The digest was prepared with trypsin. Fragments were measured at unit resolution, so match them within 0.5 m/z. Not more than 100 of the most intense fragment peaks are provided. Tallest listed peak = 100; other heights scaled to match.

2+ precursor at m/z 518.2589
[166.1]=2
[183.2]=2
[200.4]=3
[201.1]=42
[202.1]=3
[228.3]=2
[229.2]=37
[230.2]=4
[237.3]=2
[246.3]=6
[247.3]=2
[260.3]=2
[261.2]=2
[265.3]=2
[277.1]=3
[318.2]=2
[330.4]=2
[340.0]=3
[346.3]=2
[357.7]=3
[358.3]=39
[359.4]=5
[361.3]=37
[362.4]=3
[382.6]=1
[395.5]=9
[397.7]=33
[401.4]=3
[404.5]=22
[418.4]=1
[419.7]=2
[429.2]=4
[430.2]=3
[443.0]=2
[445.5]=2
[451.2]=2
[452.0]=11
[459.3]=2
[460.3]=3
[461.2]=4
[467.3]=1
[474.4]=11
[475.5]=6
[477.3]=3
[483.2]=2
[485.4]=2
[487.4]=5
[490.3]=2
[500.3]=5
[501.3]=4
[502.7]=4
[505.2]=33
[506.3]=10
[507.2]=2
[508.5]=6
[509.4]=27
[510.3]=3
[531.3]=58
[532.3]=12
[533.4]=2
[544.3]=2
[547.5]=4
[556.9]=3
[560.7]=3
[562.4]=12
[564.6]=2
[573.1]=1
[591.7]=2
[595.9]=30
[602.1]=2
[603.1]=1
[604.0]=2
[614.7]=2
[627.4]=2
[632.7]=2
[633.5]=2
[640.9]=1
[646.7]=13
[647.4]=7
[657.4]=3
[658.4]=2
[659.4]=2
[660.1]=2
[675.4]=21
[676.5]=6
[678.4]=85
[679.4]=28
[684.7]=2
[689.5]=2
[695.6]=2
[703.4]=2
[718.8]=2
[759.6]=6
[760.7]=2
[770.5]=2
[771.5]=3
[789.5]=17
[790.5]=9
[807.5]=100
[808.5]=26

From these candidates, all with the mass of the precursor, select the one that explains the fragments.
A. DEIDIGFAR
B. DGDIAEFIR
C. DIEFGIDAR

Option C. For the b and y ions, the match counts are 6 for A, 4 for B and 16 for C.

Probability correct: 99%
Ions assigned: 201.1 = a2, 228.3 = y2-18, 229.2 = b2, 246.3 = y2, 358.3 = b3, 359.4 = b3+i, 361.3 = y3, 362.4 = y3+i, 395.5 = y7-18^2, 404.5 = y7^2, 452.0 = y8-18^2, 474.4 = y4, 477.3 = a4, 505.2 = b4, 506.3 = b4+i, 509.4 = parent-18^2, 531.3 = y5, 532.3 = y5+i, 562.4 = b5, 647.4 = a6, 657.4 = b6-18, 658.4 = b6-18+i, 675.4 = b6, 676.5 = b6+i, 678.4 = y6, 679.4 = y6+i, 789.5 = y7-18, 807.5 = y7, 808.5 = y7+i